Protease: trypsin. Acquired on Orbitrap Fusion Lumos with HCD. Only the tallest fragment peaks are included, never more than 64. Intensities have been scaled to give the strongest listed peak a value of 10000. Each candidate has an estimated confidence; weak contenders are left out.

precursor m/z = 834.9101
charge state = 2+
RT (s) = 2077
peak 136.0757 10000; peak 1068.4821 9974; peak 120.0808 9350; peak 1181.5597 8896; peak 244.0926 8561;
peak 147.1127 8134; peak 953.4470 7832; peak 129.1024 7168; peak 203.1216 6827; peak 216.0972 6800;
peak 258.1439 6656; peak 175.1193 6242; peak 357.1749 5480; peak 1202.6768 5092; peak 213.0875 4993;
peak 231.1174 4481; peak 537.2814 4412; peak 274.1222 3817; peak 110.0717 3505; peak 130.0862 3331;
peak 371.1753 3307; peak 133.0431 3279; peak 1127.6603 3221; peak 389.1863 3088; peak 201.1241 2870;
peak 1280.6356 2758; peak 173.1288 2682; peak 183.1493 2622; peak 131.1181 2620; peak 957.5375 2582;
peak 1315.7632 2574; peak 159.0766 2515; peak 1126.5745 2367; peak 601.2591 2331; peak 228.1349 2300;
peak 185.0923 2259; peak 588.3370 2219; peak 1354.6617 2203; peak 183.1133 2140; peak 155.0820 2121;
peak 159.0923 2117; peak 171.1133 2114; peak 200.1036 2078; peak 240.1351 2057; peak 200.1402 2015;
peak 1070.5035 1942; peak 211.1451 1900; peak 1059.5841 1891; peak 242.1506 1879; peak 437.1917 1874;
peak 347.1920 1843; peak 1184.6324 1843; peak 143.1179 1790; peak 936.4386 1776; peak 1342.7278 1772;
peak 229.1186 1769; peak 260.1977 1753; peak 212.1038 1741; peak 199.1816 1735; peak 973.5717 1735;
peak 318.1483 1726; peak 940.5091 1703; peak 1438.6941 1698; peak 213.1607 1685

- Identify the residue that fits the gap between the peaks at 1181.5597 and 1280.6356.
  The two peaks differ by 99.0759; this matches valine (V), residue mass 99.0684.

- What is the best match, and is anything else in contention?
  MVSAVLN[Deamidated]GMLDQSFR (almost certain, 99%)

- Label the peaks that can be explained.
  {"120.0808": "imm F", "175.1193": "y1", "203.1216": "a2", "231.1174": "b2", "240.1351": "internal VSA-H2O", "258.1439": "internal VSA", "318.1483": "b3", "357.1749": "internal LDQ", "371.1753": "b4-H2O", "389.1863": "b4", "537.2814": "y4", "936.4386": "y8-NH3", "953.4470": "y8", "1068.4821": "y9", "1181.5597": "y10", "1280.6356": "y11", "1438.6941": "y13"}